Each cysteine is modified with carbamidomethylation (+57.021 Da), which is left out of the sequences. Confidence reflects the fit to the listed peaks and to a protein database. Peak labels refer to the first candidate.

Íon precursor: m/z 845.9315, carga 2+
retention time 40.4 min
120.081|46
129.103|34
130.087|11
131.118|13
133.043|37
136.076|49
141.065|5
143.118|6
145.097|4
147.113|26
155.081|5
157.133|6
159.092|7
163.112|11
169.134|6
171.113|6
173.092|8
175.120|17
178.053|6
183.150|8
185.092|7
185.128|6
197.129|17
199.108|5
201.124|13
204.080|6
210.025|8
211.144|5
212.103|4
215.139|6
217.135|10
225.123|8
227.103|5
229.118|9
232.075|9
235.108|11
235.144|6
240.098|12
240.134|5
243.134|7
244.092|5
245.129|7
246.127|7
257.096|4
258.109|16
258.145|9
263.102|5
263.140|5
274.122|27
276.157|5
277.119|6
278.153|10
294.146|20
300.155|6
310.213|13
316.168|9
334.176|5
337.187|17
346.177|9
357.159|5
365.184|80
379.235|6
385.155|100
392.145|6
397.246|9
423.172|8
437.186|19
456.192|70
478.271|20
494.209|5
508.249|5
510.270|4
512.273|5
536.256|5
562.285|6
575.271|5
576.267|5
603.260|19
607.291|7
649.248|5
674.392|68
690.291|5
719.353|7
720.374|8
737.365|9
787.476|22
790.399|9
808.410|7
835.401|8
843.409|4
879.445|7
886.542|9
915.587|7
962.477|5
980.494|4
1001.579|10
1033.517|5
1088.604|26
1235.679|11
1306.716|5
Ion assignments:
120.081,imm. F
129.103,y1-H2O
130.087,y1-NH3
133.043,imm. C(cam)
147.113,y1
183.150,int. LP-CO
197.129,a2
201.124,int. LS
204.080,int. CA-CO
211.144,int. LP
225.123,b2
232.075,int. CA
235.108,int. FS
246.127,int. IC-CO
274.122,int. IC
278.153,y2
310.213,int. VLP
357.159,a3
365.184,y3
385.155,b3
397.246,int. PVLS
456.192,b4
478.271,y4
603.260,b5
674.392,y6
690.291,b6
787.476,y7
886.542,y8
1001.579,y9
1088.604,y10
1235.679,y11
1306.716,y12
Peptide call: (pyro)-QICAFSDVLPVLSMK (confidence 99%)
PTMs: cyclisation to pyroglutamate on the N-terminus
Molecular formula: C76H123N17O22S2
Theoretical neutral mass: 1689.8470 Da
Bond coverage: 12 of 14
Taxon: Homo sapiens
Neutral mass: 1689.848 Da
Order not shown by the fragments: Q1-I2, P10-V11

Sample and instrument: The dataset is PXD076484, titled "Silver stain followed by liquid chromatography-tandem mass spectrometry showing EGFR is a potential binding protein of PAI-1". The sample comes from Homo sapiens. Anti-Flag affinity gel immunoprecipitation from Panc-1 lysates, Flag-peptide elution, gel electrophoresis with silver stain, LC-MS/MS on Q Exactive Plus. The peptides come from proteins digested with trypsin. Instrument and fragmentation method: Q Exactive Plus, HCD.